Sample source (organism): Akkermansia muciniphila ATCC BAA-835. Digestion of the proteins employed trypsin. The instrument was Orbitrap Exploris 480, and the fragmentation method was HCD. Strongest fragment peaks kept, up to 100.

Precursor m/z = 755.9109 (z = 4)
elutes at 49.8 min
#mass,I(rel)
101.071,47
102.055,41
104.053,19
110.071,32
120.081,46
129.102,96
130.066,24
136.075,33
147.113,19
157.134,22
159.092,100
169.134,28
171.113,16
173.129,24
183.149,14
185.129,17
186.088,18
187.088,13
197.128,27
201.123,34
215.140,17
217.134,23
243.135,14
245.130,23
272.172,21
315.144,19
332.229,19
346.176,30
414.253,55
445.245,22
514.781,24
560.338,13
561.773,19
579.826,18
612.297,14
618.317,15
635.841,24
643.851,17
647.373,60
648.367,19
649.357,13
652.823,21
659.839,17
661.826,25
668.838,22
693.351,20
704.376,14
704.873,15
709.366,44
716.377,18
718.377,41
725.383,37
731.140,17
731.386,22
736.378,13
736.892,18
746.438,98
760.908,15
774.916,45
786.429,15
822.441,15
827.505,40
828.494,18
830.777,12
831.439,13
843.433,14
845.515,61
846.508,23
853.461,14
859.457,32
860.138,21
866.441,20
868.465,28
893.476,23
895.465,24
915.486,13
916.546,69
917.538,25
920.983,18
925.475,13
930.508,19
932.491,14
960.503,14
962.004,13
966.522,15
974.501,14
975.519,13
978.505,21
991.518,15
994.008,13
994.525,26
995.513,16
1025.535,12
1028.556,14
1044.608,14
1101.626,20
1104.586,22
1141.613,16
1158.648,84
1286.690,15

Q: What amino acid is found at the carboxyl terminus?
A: It is lysine (K).

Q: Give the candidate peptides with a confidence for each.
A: {"VPFTPGAWHEISLLWQGGQAVVSLDGKK": "secure"}

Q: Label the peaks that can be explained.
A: 101.071 -> imm Q, 102.055 -> imm E, 110.071 -> imm H, 120.081 -> imm F, 129.102 -> y1-H2O, 147.113 -> y1, 159.092 -> imm W, 169.134 -> a2, 171.113 -> internal-AV, 173.129 -> internal-IS-CO, 186.088 -> internal-QG, 197.128 -> b2, 201.123 -> internal-IS, 215.140 -> internal-EI-CO, 217.134 -> internal-PF-CO, 243.135 -> internal-EI, 245.130 -> internal-PF, 315.144 -> internal-WQ, 332.229 -> y3, 346.176 -> internal-PFT, 414.253 -> y8-H2O 2+, 445.245 -> b4, 560.338 -> y5, 561.773 -> b10 2+, 579.826 -> y12 2+, 618.317 -> b11 2+, 643.851 -> y13 2+, 647.373 -> y6, 652.823 -> b12-H2O 2+, 661.826 -> b12 2+, 709.366 -> b13-H2O 2+, 718.377 -> b13 2+, 731.140 -> y27 4+, 731.386 -> y27 4+ isotope, 736.892 -> y14 2+, 746.438 -> y7, 774.916 -> b14 2+, 827.505 -> y8-H2O, 828.494 -> y8-NH3, 845.515 -> y8, 859.457 -> y24 3+, 916.546 -> y9, 960.503 -> b17 2+, 974.501 -> y27 3+, 1044.608 -> y10, 1101.626 -> y11, 1141.613 -> y12-NH3, 1158.648 -> y12, 1286.690 -> y13